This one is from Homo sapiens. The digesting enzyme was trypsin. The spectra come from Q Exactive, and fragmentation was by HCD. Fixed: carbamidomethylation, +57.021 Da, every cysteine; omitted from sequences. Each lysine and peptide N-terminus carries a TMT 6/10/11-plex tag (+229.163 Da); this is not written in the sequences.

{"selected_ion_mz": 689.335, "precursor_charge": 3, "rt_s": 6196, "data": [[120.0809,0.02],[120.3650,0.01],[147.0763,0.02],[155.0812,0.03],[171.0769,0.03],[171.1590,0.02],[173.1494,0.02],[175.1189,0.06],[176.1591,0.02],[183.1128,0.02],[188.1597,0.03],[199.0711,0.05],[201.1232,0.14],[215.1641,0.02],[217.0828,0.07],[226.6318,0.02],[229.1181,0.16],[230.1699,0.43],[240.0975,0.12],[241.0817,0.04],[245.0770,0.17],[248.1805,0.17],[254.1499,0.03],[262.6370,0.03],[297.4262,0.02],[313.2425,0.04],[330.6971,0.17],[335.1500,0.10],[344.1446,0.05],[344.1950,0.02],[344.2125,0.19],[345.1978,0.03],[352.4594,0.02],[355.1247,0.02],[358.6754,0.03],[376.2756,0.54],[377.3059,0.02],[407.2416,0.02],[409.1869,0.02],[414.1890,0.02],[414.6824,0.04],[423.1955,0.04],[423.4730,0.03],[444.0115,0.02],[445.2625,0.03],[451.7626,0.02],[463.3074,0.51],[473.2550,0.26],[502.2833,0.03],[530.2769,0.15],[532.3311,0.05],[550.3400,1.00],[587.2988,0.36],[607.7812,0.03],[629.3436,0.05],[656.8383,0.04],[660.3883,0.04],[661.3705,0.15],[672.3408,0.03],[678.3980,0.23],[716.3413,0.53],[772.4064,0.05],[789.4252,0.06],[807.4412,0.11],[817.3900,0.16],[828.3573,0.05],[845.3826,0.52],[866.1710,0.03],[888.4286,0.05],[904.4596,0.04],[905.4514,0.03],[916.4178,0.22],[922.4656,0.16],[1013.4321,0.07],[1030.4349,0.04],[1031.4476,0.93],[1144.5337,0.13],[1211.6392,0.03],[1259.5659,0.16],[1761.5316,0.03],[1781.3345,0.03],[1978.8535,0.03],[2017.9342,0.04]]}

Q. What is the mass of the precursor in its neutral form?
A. 2064.983 Da; that is (m/z − 1.00728) times 3.

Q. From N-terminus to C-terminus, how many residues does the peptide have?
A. 14 amino acid residues.

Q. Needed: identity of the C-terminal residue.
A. Lysine (K)

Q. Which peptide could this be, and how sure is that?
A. NENEEADLDEQSSK (very high, 99%)

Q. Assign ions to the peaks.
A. 201.1232 [int. DL-CO], 217.0828 [int. DE-CO], 229.1181 [int. DL], 230.1699 [intact tag], 245.0770 [int. DE], 330.6971 [y4-H2O(2+)], 344.1446 [int. DLD], 344.2125 [b1], 376.2756 [y1], 445.2625 [a2], 463.3074 [y2], 473.2550 [b2], 532.3311 [y3-H2O], 550.3400 [y3], 587.2988 [b3], 660.3883 [y4-H2O], 661.3705 [y4-NH3], 678.3980 [y4], 716.3413 [b4], 789.4252 [y5-H2O], 807.4412 [y5], 817.3900 [a5], 828.3573 [b5-NH3], 845.3826 [b5], 888.4286 [a6], 904.4596 [y6-H2O], 916.4178 [b6], 922.4656 [y6], 1013.4321 [b7-H2O], 1031.4476 [b7], 1144.5337 [b8], 1259.5659 [b9]

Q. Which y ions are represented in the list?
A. y1, y2, y3, y4, y5 and y6.

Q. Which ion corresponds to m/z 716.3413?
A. The peak at m/z 716.3413 is b4: the first 4 residues (NENE), charge 1+.

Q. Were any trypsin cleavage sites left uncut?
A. Zero.

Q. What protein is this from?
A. Protein phosphatase 1 regulatory subunit 12B (PPP1R12B, O60237), residues 778 to 791.